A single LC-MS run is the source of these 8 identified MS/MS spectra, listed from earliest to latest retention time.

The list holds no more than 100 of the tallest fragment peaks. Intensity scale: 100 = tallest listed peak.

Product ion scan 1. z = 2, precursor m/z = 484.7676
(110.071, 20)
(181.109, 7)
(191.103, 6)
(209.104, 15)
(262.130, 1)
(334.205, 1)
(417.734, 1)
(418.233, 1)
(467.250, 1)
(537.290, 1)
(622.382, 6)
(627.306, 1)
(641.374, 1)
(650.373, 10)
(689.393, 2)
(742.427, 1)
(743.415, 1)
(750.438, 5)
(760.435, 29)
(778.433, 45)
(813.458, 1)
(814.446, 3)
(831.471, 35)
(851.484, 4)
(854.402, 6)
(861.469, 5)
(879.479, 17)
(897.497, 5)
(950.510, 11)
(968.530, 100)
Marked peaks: 191.103: y2 +TA; 689.393: y6; 760.435: y7 +A; 831.471: y8 +A; 209.104: b2 +HA; 537.290: b5 +ART; 650.373: b6 +I; 778.433: b7 +Q; 879.479: b8 +T; 742.427: y7-H2O; 813.458: y8-H2O; 814.446: y8-NH3; 262.130: b3-H2O; 418.233: b4-H2O; 861.469: b8-H2O; 181.109: a2; 622.382: a6; 750.438: a7; 851.484: a8; 968.530: p; 110.071: imm H
Likeliest peptide: HAARTIQTA, high
Mods: none; Share of listed intensity explained: 92%; Bond coverage: 7 of 8

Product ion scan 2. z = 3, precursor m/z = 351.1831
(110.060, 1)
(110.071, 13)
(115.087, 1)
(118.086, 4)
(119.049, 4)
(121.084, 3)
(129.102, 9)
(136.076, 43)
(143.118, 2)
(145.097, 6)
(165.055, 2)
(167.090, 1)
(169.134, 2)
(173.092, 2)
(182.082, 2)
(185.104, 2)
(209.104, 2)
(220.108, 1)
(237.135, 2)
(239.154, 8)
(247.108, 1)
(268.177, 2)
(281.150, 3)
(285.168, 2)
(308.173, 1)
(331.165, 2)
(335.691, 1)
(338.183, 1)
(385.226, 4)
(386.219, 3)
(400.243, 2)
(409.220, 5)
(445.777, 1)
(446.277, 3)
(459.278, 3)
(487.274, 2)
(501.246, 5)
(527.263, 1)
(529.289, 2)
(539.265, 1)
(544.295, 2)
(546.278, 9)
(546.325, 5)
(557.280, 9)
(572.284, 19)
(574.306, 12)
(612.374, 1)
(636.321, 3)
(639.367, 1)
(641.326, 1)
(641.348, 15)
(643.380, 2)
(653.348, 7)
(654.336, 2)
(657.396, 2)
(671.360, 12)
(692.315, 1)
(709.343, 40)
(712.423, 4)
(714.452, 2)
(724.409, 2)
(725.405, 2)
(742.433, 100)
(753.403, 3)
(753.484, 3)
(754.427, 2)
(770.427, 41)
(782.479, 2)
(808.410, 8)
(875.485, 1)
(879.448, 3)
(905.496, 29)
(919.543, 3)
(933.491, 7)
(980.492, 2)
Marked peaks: 182.082: y1 +Y; 338.183: y2 +R; 501.246: y3 +Y; 572.284: y4 +A; 709.343: y5 +H; 808.410: y6 +V; 879.448: y7 +A; 980.492: y8 +T; 173.092: b2 +AT; 692.315: y5-NH3; 145.097: a2; 308.173: AVH internal; 409.220: TAVH internal; 110.071: imm H; 136.076: imm Y
Likeliest peptide: ATAVHAYRY, high
Mods: none; Share of listed intensity explained: 29%; Bond coverage: 8 of 8

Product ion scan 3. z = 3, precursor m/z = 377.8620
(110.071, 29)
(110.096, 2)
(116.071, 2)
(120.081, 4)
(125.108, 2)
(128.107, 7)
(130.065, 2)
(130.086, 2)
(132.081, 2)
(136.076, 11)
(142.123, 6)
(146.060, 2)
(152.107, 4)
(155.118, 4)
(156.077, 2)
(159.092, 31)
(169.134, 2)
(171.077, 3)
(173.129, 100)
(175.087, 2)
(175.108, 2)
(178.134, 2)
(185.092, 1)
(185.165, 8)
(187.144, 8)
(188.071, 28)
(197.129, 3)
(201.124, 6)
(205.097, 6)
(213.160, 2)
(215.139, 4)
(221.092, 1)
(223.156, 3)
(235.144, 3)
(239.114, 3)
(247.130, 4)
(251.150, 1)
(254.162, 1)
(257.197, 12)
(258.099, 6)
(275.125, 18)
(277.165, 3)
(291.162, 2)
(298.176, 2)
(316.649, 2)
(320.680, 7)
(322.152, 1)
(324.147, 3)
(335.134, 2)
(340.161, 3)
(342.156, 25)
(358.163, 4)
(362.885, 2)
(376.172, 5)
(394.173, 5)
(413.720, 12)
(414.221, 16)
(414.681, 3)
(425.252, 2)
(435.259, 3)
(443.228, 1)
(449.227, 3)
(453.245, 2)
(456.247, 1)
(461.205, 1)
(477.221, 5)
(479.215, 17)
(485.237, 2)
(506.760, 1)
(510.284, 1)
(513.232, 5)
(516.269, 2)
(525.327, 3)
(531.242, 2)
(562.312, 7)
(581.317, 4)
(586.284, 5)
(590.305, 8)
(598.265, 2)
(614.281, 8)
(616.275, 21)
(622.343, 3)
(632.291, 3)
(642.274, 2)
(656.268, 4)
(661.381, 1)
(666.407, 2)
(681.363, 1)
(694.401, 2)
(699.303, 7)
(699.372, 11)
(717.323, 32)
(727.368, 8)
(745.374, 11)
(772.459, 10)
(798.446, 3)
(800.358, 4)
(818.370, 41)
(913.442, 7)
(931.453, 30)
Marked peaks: 205.097: y1 +W; 342.156: y2 +H; 479.215: y3 +H; 616.275: y4 +H; 717.323: y5 +T; 818.370: y6 +T; 931.453: y7 +L; 201.124: b2 +TV; 324.147: y2-H2O; 461.205: y3-H2O; 598.265: y4-H2O; 800.358: y6-H2O; 913.442: y7-H2O; 506.760: y8-H2O++; 173.129: a2; 185.165: VL-CO internal; 187.144: LT-CO internal; 197.129: LT-H2O internal; 213.160: VL internal; 215.139: LT internal; 239.114: TH internal; 247.130: HH-CO internal; 275.125: HH internal; 322.152: TTH-H2O internal; 340.161: TTH internal; 358.163: THH-H2O internal; 376.172: THH internal; 453.245: LTTH internal; 477.221: TTHH internal; 513.232: THHH internal; 110.071: imm H; 159.092: imm W
Likeliest peptide: TVLTTHHHW, high
Mods: none; Share of listed intensity explained: 59%; Bond coverage: 7 of 8

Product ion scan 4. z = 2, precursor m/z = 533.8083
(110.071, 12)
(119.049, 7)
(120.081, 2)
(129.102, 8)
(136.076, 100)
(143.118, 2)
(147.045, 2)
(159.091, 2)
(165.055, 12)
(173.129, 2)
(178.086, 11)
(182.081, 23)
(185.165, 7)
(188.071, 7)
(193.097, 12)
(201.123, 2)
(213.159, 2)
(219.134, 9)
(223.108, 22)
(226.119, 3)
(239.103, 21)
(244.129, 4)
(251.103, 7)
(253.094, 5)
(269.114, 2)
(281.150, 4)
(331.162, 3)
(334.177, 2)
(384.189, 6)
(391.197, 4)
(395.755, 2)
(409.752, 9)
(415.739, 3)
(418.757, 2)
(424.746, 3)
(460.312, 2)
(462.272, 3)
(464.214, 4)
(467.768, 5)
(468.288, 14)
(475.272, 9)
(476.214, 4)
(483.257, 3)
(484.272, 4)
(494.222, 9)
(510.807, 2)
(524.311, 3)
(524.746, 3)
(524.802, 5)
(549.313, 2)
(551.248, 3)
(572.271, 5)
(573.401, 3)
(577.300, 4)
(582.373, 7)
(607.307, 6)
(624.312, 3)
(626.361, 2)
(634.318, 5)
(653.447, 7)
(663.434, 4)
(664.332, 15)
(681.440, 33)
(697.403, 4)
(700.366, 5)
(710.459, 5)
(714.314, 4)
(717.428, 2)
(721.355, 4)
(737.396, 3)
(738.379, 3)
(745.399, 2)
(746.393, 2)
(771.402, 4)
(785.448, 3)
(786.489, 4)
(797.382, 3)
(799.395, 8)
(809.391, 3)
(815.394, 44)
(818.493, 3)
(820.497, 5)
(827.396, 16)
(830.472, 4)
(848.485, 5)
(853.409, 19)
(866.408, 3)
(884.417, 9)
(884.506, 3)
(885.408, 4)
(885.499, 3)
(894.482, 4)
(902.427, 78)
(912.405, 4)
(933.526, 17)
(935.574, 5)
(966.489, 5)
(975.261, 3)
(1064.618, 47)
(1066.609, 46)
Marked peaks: 219.134: y2 +TV; 460.312: y4 +KI; 573.401: y5 +I; 710.459: y6 +H; 935.574: y8 +PQ; 468.288: y8++; 494.222: b4; 607.307: b5 +I; 848.485: b7 +KI; 424.746: b7++; 475.272: b8++ +T; 201.123: y2-H2O; 820.497: y7-H2O; 476.214: b4-H2O; 239.103: b4-NH3++; 830.472: b7-H2O; 415.739: b7-H2O++; 524.802: p-H2O++; 1066.609: p; 110.071: imm H
Likeliest peptide: MPQHIKITV, fairly high
Mods: none; Share of listed intensity explained: 19%; Bond coverage: 6 of 8
Further peaks fit a co-eluting peptide: YSDKYGLGY (2+), giving 182.081: y1; 251.103: b2; 572.271: y5; 700.366: y6; 714.314: b6; 815.394: y7; 827.396: b7; 884.417: b8; 902.427: y8

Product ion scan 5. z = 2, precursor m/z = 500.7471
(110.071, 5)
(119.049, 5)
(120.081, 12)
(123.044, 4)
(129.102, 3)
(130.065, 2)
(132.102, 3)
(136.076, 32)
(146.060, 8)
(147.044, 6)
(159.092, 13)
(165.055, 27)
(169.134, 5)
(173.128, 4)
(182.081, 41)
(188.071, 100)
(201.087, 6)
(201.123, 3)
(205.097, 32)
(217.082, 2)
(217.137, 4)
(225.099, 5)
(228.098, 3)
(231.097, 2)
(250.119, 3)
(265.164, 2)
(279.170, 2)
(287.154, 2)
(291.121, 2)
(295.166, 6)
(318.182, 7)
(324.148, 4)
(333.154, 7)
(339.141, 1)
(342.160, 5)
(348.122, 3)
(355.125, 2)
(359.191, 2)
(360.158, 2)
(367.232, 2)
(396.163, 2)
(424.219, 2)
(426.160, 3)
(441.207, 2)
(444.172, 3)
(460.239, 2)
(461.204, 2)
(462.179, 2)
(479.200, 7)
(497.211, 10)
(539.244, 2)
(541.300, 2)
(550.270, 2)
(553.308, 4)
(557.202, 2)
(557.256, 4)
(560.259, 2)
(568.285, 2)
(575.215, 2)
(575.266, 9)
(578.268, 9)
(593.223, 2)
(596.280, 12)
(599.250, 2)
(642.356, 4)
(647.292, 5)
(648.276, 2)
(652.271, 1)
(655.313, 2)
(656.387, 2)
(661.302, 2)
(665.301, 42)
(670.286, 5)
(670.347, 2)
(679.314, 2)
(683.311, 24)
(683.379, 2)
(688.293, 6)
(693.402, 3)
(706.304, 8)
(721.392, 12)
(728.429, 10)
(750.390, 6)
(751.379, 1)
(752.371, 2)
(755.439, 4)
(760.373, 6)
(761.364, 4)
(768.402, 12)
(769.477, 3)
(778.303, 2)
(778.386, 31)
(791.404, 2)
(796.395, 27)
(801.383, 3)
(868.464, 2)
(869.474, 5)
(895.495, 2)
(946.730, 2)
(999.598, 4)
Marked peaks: 205.097: y1 +W; 318.182: y2 +L; 225.099: b2 +HS; 339.141: b3 +N; 396.163: b4 +G; 497.211: b5 +T; 596.280: b6 +V; 683.311: b7 +S; 342.160: b7++; 796.395: b8 +L; 479.200: b5-H2O; 578.268: b6-H2O; 665.301: b7-H2O; 333.154: b7-H2O++; 778.386: b8-H2O; 568.285: a6; 655.313: a7; 768.402: a8; 110.071: imm H; 159.092: imm W
Likeliest peptide: HSNGTVSLW, high
Mods: none; Share of listed intensity explained: 35%; Bond coverage: 7 of 8

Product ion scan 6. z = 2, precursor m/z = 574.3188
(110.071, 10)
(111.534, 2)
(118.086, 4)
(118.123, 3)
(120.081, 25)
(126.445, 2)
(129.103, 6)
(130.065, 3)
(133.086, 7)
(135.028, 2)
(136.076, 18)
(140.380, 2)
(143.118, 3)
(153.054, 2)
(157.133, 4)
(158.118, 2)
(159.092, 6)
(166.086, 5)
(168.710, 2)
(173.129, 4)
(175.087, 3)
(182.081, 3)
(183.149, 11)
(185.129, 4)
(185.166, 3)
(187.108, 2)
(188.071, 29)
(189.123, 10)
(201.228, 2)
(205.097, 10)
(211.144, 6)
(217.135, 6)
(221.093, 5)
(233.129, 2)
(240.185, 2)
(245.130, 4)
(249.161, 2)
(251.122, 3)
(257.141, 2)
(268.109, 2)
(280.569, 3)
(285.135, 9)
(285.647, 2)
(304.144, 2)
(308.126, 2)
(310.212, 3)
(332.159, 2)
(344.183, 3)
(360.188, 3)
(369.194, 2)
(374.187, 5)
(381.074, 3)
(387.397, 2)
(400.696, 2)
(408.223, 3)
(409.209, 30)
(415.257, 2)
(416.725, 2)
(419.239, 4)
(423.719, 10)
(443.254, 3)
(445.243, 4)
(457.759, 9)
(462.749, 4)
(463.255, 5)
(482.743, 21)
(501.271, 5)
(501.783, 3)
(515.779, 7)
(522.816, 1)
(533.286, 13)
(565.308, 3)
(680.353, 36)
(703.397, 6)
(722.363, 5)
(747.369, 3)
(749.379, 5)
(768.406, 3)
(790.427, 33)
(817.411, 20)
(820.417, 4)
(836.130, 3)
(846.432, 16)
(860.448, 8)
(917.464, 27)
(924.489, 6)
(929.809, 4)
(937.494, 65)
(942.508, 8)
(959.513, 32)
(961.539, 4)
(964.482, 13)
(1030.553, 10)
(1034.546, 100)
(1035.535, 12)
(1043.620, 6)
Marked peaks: 118.086: y1 +V; 189.123: y2 +A; 703.397: y7; 790.427: y8 +S; 937.494: y9 +F; 1034.546: y10 +P; 211.144: b2 +LP; 445.243: b4 +FS; 860.448: b8; 959.513: b9 +V; 1030.553: b10 +A; 515.779: b10++; 183.149: a2; 565.308: p-H2O++; 332.159: PFS internal; 120.081: imm F
Likeliest peptide: LPFSMRGAVAV, high
Mods: none; Share of listed intensity explained: 40%; Bond coverage: 7 of 10
Further peaks fit a co-eluting peptide: IAFHFNPRF (2+), giving 166.086: y1; 185.129: b2; 419.239: y3; 533.286: y4; 680.353: y5; 817.411: y6; 964.482: y7

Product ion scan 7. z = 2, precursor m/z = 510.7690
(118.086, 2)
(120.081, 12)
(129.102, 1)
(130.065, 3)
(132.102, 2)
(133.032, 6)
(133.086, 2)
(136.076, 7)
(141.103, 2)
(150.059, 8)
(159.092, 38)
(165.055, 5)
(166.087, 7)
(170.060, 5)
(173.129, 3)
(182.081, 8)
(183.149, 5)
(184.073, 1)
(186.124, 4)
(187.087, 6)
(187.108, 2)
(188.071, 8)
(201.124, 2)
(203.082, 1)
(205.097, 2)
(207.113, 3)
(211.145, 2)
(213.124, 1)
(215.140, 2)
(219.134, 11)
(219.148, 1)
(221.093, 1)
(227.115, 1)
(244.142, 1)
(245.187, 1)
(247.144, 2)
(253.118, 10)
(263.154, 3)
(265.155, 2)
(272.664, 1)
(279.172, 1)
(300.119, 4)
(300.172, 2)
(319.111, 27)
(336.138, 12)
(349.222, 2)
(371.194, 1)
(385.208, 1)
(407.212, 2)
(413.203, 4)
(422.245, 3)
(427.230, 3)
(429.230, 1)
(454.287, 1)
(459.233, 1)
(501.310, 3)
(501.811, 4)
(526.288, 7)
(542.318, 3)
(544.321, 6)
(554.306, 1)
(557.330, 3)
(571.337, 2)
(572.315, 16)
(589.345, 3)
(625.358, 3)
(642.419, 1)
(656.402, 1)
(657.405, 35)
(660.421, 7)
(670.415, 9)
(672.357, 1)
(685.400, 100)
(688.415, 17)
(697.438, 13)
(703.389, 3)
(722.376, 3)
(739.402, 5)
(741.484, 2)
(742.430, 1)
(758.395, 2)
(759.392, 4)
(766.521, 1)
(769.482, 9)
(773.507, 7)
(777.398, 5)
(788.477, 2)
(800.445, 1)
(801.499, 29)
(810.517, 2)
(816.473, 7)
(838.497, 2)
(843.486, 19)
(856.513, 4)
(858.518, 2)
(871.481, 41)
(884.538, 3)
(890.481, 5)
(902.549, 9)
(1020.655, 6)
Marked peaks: 150.059: y1 +M; 336.138: y2 +W; 777.398: y7; 244.142: b2 +SR; 459.233: b5 +AGS; 572.315: b6 +L; 685.400: b7 +L; 871.481: b8 +W; 759.392: y7-H2O; 227.115: b2-NH3; 554.306: b6-H2O; 544.321: a6; 657.405: a7; 843.486: a8; 159.092: imm W
Likeliest peptide: SRAGSLLWM, high
Mods: none; Share of listed intensity explained: 44%; Bond coverage: 5 of 8

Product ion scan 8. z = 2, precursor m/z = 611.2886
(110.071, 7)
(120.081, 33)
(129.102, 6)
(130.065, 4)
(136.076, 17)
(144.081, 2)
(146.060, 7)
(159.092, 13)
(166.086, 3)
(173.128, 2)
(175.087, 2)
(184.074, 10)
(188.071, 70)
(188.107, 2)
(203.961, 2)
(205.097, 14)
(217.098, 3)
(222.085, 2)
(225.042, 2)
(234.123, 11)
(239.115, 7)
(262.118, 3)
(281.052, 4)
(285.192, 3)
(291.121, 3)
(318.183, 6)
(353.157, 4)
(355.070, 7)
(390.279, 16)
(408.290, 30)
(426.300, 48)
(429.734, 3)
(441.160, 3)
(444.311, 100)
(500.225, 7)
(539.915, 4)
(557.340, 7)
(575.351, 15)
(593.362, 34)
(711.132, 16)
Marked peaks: 205.097: y1 +W; 318.183: y2 +L; 239.115: b2 +HT; 353.157: b3 +N; 500.225: b4 +F; 110.071: imm H; 120.081: imm F; 159.092: imm W
Likeliest peptide: HTNFEFQLW, high
Mods: none; Share of listed intensity explained: 17%; Bond coverage: 5 of 8

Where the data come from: This one is from Homo sapiens. No protease digestion was performed before the peptides were measured. Data acquired on Orbitrap Ascend.